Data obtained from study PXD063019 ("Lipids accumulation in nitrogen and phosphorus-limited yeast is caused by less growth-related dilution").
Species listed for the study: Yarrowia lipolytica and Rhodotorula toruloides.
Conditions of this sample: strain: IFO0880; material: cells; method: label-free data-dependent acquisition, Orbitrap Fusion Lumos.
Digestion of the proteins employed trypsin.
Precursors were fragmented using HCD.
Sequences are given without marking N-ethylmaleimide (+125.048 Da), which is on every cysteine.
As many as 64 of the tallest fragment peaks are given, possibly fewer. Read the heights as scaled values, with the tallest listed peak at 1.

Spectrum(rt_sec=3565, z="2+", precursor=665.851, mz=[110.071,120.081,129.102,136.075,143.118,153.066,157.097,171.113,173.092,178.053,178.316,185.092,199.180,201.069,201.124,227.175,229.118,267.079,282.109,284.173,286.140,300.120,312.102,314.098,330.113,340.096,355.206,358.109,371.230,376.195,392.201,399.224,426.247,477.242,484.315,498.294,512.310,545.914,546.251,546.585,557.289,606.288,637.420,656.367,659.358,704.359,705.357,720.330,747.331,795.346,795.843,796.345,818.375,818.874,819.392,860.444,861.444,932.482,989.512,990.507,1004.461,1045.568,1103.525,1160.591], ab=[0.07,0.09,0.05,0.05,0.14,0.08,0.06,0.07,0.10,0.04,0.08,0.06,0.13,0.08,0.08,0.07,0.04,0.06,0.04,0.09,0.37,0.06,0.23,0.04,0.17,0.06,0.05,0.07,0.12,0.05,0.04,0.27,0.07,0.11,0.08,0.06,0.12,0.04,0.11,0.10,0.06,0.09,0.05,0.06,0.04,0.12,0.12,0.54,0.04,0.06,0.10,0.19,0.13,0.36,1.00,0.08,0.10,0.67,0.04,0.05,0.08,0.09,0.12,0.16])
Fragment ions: {"376.195": "y3", "477.242": "y4", "606.288": "y5", "720.330": "y6", "819.392": "y7", "932.482": "y8", "1045.568": "y9", "1160.591": "y10", "171.113": "b2", "286.140": "b3", "399.224": "b4", "512.310": "b5", "143.118": "a2", "371.230": "a4", "484.315": "a5", "199.180": "int. IL-CO", "201.124": "int. ID-CO", "227.175": "int. IL", "229.118": "int. ID"}
Putative peptide: GIDILVNETSNR
Estimated probability: 99%
Competing matches: -
Modifications: none | Chemical formula: C55H95N17O21 | Calculated mass: 1329.6888 Da | Explained intensity: 52% | Bonds covered: 8 of 11 | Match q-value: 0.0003 | Precursor neutral mass: 1329.687 Da | Residues the ladder does not order: G1-I2, S10-R12